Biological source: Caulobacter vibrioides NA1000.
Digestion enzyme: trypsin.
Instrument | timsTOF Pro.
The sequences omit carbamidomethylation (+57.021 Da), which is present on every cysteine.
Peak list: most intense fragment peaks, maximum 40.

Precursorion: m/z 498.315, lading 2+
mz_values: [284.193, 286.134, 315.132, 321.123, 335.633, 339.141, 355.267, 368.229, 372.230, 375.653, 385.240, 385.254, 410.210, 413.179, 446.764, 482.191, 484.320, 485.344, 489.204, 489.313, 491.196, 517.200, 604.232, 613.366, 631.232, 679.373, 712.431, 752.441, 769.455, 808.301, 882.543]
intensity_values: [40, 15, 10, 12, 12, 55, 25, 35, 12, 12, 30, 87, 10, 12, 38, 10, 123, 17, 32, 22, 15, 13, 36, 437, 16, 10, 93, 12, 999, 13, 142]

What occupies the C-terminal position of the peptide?
Arginine, R.

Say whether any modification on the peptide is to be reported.
The answer is no.

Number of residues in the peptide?
A total of 9 residues.

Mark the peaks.
b3 = 284.193, y3-NH3 = 368.229, y3 = 385.254, y4 = 484.320, parent-H2O++ = 489.313, y5 = 613.366, y6 = 712.431, y7-NH3 = 752.441, y7 = 769.455, y8 = 882.543

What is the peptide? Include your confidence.
LLGVEVPIR
Confidence: almost certain, 99%

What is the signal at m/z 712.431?
m/z 712.431 = y6; the last 6 residues (VEVPIR), charge 1+.